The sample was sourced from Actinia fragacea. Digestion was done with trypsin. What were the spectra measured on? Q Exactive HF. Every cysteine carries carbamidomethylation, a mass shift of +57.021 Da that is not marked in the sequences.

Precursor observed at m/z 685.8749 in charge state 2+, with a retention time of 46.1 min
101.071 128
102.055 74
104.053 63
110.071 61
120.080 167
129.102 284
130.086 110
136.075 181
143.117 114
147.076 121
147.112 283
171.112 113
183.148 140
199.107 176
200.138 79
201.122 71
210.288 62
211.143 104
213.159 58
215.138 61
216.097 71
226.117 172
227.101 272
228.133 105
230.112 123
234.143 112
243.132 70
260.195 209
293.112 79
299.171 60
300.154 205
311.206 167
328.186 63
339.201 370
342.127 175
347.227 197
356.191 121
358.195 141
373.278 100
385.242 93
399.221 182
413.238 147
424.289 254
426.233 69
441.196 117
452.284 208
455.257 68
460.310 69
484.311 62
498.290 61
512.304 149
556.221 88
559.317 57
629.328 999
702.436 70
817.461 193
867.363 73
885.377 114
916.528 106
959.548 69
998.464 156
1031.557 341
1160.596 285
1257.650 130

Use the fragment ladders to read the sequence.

The precursor ion at m/z 685.8749 carries charge 2+, so its neutral mass is 1369.735 Da.

y ladder from the C-terminus, baseline water + proton = 19.018:
y1 147.112: +128.094 = K
y2 260.195: +113.083 = L/I
y3 373.278: +113.083 = L/I
y? 702.436: +329.158 = a gap of unknown composition
y? 817.461: +115.025 = D
y? 916.528: +99.067 = V
y? 1031.557: +115.029 = D
y? 1160.596: +129.039 = E
y? 1257.650: +97.054 = P
The gap from the last y ion to the whole peptide (MH+) is 113.09, which corresponds to L/I

Stepping through the b ions from the N-terminus, beginning from a proton (1.007):
b2 211.143: +210.136 = a gap that may be L/I + P (this step gives no order)
b? 998.464: +787.321 = a gap of unknown composition
Last b -> MH+ - H2O (whole peptide): 354.27 = a gap of unknown composition

Together the steps give LPEDVD[329.158 Da]LLK, with each open stretch written as its mass. L is written for L/I.

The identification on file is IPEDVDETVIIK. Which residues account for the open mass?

329.158 = ETV (calculated 329.159)
Whole peptide: calculated 1369.734 Da, measured 1369.735.

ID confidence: 99%
Ions assigned: y11(2+) (629.328); y9 (1031.557); y10 (1160.596); y1-H2O (129.102); y1 (147.112); y2 (260.195); y7 (817.461); int(PED) (342.127); b9 (998.464); a2 (183.148); y11 (1257.650); int(PEDV) (441.196); y1-NH3 (130.086); y8 (916.528); b2 (211.143); y3 (373.278); int(PEDVD) (556.221); E immonium (102.055); y6 (702.436)